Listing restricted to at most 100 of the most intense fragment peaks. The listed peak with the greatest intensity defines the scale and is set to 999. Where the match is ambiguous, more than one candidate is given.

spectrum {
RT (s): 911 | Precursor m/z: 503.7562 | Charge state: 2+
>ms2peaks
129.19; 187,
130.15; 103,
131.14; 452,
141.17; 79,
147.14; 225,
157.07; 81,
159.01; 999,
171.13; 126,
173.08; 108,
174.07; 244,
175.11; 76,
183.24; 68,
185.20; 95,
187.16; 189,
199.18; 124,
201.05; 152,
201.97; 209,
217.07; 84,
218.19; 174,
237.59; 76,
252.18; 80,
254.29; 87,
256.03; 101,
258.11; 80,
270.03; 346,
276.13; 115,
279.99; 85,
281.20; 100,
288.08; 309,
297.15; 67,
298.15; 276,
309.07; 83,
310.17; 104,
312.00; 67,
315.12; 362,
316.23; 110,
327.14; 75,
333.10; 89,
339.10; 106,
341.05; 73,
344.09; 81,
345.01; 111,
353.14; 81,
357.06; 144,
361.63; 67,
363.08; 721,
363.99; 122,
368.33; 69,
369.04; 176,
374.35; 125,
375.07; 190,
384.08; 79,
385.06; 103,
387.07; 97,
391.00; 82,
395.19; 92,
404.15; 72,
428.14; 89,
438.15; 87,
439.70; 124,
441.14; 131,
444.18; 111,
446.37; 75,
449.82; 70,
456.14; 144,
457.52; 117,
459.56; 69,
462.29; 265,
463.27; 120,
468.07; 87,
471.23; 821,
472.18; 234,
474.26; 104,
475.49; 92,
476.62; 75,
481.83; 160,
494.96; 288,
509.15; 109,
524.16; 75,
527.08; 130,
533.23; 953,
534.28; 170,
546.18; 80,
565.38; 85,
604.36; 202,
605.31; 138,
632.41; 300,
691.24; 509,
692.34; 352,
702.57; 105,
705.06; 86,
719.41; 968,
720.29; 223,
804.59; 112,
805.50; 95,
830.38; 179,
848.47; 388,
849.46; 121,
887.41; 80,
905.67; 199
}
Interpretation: TGESVAVSEK
Estimated probability: 99%
Modifications: none
Bond coverage: 9 of 9
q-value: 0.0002
Source protein: Integration host factor subunit beta (ihfB, A0A1P8QLS1)
Species: Methylorubrum extorquens
Observed mass: 1005.498 Da
Fragment matches: 159.01 -> b2 | 719.41 -> y7 | 533.23 -> y5 | 363.08 -> y3 | 131.14 -> a2 | 848.47 -> y8 | 270.03 -> b3-H2O | 288.08 -> b3 | 632.41 -> y6 | 494.96 -> parent-H2O^2 | 462.29 -> y4 | 147.14 -> y1 | 720.29 -> y7+i | 905.67 -> y9 | 375.07 -> b4 | 129.19 -> y1-H2O | 534.28 -> y5+i | 456.14 -> b5-H2O | 357.06 -> b4-H2O | 363.99 -> y3+i | 849.46 -> y8+i | 276.13 -> y2 | 474.26 -> b5 | 141.17 -> b2-H2O

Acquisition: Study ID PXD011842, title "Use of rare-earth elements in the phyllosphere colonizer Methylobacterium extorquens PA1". The biological source of the sample is Methylorubrum extorquens PA1. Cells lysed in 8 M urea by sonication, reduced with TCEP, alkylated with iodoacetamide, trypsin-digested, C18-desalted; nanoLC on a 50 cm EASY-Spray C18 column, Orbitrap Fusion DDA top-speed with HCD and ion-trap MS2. Sample conditions: strain: PA1; material: bacterial cells. Protease used: trypsin. The instrument was Orbitrap Fusion, and the fragmentation method was HCD. Low-resolution MS/MS; allow 0.5 m/z on fragment masses.